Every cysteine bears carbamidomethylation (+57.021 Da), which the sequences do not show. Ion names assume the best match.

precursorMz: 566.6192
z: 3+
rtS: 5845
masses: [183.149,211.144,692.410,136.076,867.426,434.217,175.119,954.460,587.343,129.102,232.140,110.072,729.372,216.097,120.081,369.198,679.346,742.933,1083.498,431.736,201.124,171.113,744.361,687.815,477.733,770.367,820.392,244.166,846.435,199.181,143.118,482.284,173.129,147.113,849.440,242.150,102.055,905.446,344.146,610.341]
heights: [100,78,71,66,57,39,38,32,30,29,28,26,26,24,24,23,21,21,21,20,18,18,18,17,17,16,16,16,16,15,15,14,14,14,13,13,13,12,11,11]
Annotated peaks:
Imm-E	102.055
Imm-H	110.072
Imm-Y	136.076
int IG-CO	143.118
int IG	171.113
y1+	175.119
a2+	183.149
b2+	211.144
y2+	232.140
int QL	242.150
y3+	369.198
y7++	434.217
y8++	477.733
y4+	482.284
y5+	610.341
y12++	687.815
y13++	744.361
y6+	770.367
y7+	867.426
y8+	954.460
y9+	1083.498
Top candidate: PLIGAYESPCQLHGR
Confidence: high
Close rivals: none found
Mass error: +0.1 ppm; Intensity explained: 62%; Cleavages seen: 11 of 14; Observed mass: 1696.836 Da

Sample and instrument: The analysed material came from Homo sapiens. Conditions of this sample: method: Q Exactive, LC-MS/MS. The digest was prepared with trypsin. Tandem mass spectra were obtained by HCD.